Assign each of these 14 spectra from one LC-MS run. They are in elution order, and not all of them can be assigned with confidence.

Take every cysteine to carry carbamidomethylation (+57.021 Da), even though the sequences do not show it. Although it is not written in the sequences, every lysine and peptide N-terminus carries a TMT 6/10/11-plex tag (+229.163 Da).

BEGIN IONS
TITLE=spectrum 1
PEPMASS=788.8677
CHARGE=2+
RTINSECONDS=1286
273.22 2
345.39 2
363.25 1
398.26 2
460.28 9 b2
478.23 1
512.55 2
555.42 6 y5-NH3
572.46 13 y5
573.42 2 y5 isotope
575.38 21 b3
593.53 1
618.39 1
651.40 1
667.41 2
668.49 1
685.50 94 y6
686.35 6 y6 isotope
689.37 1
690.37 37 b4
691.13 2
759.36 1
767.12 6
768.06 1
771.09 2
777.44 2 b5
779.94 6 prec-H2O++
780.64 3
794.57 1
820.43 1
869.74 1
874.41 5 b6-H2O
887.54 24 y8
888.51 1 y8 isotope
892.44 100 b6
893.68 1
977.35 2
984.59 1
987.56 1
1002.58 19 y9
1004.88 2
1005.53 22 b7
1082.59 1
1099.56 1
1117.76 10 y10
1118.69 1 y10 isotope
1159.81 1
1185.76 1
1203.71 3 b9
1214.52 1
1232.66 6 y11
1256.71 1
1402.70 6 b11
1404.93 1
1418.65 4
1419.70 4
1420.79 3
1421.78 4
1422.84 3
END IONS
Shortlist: {"DDDDSDIPTAQR": "99%"}
Observed mass: 1575.721 Da

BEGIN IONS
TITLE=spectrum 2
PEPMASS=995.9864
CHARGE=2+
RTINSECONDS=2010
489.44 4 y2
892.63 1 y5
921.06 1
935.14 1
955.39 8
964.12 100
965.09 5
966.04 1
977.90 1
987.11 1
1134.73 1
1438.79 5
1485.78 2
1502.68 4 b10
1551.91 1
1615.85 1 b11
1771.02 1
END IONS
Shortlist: {"M[+15.9949]ETSYNQCQDLK": "90%"}
Observed mass: 1989.958 Da

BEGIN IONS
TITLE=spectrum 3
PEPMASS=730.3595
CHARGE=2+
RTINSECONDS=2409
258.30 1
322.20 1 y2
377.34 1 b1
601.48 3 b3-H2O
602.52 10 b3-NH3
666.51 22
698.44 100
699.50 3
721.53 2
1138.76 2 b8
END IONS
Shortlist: {"M[+15.9949]IEGVAYEM[+15.9949]R": "60%"}
Observed mass: 1458.704 Da

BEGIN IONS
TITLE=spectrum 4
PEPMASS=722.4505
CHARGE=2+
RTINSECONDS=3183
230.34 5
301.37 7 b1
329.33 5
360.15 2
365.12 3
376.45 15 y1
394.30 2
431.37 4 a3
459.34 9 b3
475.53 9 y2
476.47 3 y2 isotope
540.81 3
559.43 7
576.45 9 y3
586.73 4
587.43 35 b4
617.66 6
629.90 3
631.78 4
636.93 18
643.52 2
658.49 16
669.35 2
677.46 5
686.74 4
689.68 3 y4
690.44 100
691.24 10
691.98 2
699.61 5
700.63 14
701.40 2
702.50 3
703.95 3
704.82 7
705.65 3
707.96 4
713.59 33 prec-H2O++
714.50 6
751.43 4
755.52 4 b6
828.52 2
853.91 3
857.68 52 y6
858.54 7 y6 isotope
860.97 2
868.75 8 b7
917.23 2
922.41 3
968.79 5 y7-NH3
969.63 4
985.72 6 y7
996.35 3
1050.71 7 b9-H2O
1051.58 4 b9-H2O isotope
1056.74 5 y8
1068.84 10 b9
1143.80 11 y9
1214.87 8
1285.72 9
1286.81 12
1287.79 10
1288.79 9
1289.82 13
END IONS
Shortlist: {"ASAQPALTVK": "99%"}
Observed mass: 1442.886 Da

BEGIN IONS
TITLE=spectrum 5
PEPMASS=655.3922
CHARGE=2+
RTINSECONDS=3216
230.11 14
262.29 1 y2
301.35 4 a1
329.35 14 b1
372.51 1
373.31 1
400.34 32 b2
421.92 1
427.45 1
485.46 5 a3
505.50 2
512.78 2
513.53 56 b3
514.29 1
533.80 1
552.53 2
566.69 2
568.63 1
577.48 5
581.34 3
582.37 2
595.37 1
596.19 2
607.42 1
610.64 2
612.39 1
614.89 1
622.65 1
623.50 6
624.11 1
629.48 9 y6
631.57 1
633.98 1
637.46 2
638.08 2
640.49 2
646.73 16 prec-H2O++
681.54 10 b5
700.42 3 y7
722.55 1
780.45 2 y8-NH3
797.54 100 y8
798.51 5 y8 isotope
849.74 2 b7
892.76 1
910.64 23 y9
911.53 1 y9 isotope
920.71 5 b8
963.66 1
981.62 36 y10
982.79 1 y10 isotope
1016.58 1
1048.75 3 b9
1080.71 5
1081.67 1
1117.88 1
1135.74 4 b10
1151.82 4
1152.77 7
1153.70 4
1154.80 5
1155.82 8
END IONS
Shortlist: {"VALPAPAAQSR": "99%"}
Observed mass: 1308.770 Da

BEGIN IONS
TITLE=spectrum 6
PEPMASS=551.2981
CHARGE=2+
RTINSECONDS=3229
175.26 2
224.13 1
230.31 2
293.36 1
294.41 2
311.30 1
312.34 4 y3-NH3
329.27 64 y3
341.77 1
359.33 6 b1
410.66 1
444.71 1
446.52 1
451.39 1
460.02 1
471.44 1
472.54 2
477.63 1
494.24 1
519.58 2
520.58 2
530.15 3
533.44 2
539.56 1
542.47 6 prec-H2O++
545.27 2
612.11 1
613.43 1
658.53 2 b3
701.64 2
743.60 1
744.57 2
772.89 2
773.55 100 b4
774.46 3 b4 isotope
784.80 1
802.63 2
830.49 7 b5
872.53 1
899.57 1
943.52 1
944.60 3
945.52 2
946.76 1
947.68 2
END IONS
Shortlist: {"ELWDGPR": "98%"}
Observed mass: 1100.582 Da

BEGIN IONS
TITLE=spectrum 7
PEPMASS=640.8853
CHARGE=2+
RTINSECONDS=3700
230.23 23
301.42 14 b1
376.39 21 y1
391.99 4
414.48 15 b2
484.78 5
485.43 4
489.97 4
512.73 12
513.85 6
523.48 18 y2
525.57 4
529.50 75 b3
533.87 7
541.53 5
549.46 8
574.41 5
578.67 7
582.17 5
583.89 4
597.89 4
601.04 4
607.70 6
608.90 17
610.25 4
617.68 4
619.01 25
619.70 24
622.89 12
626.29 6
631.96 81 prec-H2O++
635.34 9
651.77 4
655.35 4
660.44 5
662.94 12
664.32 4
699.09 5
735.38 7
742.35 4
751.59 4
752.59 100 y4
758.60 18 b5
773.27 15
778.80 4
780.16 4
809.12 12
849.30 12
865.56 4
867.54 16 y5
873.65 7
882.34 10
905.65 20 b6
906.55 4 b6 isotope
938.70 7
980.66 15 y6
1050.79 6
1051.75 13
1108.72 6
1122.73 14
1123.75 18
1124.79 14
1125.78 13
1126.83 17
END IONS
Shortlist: {"ALDTQFK": "98%"}
Observed mass: 1279.756 Da

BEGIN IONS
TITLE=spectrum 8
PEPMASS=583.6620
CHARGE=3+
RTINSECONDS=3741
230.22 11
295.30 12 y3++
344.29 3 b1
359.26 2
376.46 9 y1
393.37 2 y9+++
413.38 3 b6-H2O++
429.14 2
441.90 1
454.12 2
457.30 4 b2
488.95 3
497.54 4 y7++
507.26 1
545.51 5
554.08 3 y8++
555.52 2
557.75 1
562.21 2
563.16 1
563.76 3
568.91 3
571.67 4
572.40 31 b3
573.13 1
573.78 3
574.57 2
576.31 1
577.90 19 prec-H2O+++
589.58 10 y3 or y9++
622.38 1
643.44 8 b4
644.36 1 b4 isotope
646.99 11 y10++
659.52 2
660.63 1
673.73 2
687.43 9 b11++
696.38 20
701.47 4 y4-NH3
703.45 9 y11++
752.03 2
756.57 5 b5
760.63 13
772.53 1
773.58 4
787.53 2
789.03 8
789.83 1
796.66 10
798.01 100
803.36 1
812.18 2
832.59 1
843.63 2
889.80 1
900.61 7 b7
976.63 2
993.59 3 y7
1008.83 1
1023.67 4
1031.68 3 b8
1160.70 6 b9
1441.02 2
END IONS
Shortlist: {"NIDALSGMEGRK": "99%"}
Observed mass: 1747.964 Da

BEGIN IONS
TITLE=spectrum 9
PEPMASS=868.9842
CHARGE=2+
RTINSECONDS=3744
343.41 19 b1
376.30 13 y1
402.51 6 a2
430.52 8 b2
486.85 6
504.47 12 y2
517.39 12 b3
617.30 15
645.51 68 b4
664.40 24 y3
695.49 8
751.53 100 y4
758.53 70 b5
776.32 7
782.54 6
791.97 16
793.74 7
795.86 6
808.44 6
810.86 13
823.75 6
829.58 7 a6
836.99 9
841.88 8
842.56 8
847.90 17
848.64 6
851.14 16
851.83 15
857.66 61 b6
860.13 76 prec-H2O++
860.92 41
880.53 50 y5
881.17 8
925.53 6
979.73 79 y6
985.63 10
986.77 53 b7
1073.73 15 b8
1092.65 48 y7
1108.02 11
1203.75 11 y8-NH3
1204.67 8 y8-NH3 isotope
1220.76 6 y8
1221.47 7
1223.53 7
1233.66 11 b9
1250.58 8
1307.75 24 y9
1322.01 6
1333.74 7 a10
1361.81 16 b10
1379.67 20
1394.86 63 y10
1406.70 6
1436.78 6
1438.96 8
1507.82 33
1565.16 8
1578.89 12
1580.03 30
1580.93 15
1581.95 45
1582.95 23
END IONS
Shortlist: {"LSSQLVESCQK": "99%"}
Observed mass: 1735.954 Da

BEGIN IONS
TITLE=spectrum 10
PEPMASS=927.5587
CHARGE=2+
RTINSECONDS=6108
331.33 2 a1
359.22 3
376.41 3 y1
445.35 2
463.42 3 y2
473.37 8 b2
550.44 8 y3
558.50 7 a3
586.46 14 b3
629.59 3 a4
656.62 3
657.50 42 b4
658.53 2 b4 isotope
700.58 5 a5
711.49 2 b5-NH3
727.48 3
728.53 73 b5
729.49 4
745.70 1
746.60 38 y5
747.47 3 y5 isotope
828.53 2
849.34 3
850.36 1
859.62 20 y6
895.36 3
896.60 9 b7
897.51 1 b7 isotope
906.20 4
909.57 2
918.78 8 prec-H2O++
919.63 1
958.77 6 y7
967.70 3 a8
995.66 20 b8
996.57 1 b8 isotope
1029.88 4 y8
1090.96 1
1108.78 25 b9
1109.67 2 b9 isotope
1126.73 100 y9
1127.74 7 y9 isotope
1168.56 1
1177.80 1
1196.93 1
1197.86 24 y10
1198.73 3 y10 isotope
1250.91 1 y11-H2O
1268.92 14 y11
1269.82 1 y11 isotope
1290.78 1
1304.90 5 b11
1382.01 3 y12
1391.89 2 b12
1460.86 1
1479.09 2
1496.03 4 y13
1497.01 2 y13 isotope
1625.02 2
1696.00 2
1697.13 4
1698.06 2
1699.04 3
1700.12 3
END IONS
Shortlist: {"ENLAAPAVLPVSSK": "99%"}
Observed mass: 1853.103 Da

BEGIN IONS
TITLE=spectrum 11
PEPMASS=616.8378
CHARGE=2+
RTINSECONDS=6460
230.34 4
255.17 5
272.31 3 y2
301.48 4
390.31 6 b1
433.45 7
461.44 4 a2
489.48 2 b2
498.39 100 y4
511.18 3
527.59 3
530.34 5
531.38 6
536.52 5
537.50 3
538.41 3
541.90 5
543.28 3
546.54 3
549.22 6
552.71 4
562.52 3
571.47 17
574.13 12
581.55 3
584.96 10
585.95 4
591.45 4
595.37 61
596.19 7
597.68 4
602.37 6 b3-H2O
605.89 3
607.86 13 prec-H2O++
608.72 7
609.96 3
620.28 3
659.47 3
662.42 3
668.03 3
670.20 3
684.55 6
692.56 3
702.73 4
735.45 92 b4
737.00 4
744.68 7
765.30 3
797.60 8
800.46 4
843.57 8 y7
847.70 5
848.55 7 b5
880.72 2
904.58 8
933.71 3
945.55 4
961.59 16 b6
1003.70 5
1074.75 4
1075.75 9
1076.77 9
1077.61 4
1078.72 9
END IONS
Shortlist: {"CVMDLLPR": "99%"}
Observed mass: 1231.661 Da

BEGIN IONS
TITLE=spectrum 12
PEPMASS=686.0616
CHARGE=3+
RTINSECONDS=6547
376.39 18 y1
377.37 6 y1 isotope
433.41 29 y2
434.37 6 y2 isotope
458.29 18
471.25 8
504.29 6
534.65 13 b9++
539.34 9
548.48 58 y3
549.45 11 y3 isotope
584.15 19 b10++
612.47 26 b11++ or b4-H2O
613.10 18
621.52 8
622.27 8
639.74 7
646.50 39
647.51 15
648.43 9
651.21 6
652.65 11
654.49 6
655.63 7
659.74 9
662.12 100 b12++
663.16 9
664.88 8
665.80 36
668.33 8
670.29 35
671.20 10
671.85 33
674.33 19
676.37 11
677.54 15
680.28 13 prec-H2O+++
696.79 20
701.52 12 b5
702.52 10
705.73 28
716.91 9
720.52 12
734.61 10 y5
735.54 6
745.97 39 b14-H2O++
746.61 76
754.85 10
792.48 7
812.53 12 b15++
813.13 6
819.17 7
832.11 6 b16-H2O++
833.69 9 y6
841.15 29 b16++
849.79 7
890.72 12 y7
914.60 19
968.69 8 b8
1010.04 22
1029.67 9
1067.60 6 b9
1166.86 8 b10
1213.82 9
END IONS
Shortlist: {"DEVGAPGIVVGVSVDGK": "99%"}
Observed mass: 2055.163 Da

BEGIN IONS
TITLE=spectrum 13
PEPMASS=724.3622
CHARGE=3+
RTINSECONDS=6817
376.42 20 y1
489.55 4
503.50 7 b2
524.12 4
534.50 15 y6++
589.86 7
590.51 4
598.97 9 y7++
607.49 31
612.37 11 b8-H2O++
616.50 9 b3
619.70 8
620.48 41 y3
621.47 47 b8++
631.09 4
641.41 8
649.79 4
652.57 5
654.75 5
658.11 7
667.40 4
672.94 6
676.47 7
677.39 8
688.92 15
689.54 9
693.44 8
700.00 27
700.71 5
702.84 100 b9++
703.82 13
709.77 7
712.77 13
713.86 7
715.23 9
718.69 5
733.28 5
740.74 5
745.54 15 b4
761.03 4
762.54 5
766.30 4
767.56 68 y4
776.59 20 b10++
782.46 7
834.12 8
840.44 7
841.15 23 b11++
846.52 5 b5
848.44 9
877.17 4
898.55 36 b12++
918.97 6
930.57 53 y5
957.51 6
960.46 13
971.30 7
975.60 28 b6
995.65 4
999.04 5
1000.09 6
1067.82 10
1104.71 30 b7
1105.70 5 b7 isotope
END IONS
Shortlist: {"SWIETEEHYFEDK": "99%"}
Observed mass: 2170.065 Da

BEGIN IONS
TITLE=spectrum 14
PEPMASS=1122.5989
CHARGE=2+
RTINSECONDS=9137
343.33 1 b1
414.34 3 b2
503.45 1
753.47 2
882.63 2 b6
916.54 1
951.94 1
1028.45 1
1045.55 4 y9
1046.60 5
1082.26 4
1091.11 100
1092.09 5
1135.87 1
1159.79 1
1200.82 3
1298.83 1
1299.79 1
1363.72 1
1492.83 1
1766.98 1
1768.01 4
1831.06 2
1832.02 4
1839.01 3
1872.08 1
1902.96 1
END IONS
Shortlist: {"IAPLEEGM[+15.9949]LPFNLAEAQR": "90%"}
Observed mass: 2243.183 Da

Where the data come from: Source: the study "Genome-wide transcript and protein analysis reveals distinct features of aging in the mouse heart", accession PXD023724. In terms of species, the sample is from Mus musculus. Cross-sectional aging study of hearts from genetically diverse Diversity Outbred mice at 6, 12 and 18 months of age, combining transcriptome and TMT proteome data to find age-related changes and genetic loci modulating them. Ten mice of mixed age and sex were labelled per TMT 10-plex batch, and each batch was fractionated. Whole hearts lysed in SDS buffer, reduced/alkylated, methanol/chloroform precipitated, Lys-C/trypsin digested, TMT 10-plex labelled, basic reversed-phase fractionated into 24 fractions, LC-MS/MS on Orbitrap Fusion. Recorded for this sample: strain: Diversity Outbred; material: heart; mixed in run: 10 mice of ages 6, 12 and 18 months, both sexes. The proteins were cleaved with trypsin. Instrument: Orbitrap Fusion (fragmentation by CID). MS2 resolution: low (0.5 m/z tolerance).